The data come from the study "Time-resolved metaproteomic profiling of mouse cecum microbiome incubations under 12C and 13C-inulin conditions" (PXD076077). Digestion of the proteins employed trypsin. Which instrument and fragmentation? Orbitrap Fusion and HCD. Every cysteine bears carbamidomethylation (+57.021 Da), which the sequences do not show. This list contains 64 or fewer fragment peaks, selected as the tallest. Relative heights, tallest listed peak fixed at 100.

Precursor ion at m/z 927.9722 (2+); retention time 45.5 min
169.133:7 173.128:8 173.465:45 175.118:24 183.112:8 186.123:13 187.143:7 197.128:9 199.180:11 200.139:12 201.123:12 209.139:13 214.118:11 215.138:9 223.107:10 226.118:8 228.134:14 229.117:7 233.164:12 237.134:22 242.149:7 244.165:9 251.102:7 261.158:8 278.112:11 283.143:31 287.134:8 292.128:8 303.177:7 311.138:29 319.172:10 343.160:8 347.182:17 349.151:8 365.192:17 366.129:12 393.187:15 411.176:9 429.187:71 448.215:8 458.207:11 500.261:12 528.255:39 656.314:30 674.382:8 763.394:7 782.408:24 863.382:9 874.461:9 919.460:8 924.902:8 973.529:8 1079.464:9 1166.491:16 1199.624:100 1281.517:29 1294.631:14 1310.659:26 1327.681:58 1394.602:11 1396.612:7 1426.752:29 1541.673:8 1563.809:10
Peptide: YQHVQPEVAELIESGR (0.99)
Elemental formula: C81H127N23O27; Calculated monoisotopic mass: 1853.9272 Da; Share of listed intensity explained: 58%; Cleavages seen: 11 of 15; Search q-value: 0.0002; Precursor neutral mass: 1853.930 Da
Fragment ions:
175.118: y1
319.172: y3
448.215: y4
674.382: y6
874.461: y8
973.529: y9
1199.624: y11
1327.681: y12
1426.752: y13
1563.809: y14
782.408: y14(2+)
292.128: b2
429.187: b3
528.255: b4
656.314: b5
1294.631: b11
1310.659: y12-NH3
411.176: b3-H2O
500.261: a4
919.460: precursor-NH3(2+)
200.139: int VQ-CO
201.123: int EV-CO
209.139: int HV-CO
226.118: int QP
228.134: int VQ
229.117: int EV
237.134: int HV
365.192: int QHV